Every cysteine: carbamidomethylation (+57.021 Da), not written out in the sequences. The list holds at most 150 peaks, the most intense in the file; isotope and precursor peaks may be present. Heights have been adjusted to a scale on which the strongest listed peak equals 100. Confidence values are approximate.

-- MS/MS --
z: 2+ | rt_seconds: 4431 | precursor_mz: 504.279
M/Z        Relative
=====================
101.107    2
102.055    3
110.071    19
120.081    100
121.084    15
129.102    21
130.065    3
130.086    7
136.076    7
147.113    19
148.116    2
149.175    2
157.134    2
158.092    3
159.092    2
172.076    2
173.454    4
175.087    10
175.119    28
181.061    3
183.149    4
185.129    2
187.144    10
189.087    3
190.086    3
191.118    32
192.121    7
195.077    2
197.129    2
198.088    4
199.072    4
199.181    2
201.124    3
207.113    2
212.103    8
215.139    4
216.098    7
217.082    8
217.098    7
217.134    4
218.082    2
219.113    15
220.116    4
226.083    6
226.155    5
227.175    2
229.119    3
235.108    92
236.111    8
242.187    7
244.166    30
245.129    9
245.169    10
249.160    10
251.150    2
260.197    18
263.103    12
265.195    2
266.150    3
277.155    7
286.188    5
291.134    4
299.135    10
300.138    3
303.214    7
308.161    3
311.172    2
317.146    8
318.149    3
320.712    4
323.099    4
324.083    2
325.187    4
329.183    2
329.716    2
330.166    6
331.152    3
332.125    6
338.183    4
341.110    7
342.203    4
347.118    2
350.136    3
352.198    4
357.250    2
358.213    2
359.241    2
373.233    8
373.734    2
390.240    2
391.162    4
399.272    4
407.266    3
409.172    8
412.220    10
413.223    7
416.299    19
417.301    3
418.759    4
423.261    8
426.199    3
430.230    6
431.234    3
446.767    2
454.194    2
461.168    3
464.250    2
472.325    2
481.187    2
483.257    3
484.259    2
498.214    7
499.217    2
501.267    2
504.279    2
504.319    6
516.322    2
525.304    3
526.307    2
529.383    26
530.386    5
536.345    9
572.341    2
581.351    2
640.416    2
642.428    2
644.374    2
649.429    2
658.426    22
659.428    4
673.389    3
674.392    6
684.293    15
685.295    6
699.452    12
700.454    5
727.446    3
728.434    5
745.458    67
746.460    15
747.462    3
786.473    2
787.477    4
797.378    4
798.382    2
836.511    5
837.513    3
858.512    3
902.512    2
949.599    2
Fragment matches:
| m/z | ion |
|---|---|
| 175.119 | y1 +R |
| 303.214 | y2 +K |
| 416.299 | y3 +L |
| 529.383 | y4 +I |
| 265.195 | y4^2 |
| 658.426 | y5 +E |
| 329.716 | y5^2 |
| 745.458 | y6 +S |
| 373.233 | y6^2 |
| 446.767 | y7^2 +F |
| 263.103 | b2 +DF |
| 350.136 | b3 +S |
| 158.092 | y1-17 |
| 286.188 | y2-17 |
| 399.272 | y3-17 |
| 640.416 | y5-18 |
| 320.712 | y5-18^2 |
| 727.446 | y6-18 |
| 728.434 | y6-17 |
| 332.125 | b3-18 |
| 461.168 | b4-18 |
| 235.108 | a2 |
| 504.279 | p^2 |
| 189.087 | internal SE-28 |
| 199.072 | internal SE-18 |
| 199.181 | internal IL-28 |
| 217.082 | internal SE |
| 227.175 | internal IL |
| 242.187 | internal LK |
| 330.166 | internal SEI |
| 101.107 | imm. K |
| 102.055 | imm. E |
| 120.081 | imm. F |
| 121.084 | imm. F+i |
| 236.111 | a2+i |
| 373.734 | y6^2+i |
| 417.301 | y3+i |
| 530.386 | y4+i |
| 659.428 | y5+i |
| 746.460 | y6+i |
| 747.462 | y6+2i |
Best match: DFSEILKR
Estimated confidence: near certain, 99%
PTMs: none; Formula: C45H74N12O14; Protein: UDP-N-acetylmuramoyl-tripeptide--D-alanyl-D-alanine ligase (murF, D5RBB5); Neutral mass: 1006.543 Da
Probably co-isolated: FALTNTIPK, charge 2, m/z 502.79; its peaks: y1 147.113, b2 219.113, y2 244.166, y3 357.250, y5 572.341, y6 673.389, y7 786.473

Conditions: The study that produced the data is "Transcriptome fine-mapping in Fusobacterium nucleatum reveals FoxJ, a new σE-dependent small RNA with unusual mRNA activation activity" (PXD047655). Sample organism: Fusobacterium nucleatum subsp. nucleatum ATCC 23726. Conditions of this sample: strain: ATCC 23726; material: cells; genome: NZ_CP028109.1. The proteins had been digested by trypsin. Instrument = Orbitrap Fusion; fragmentation = HCD.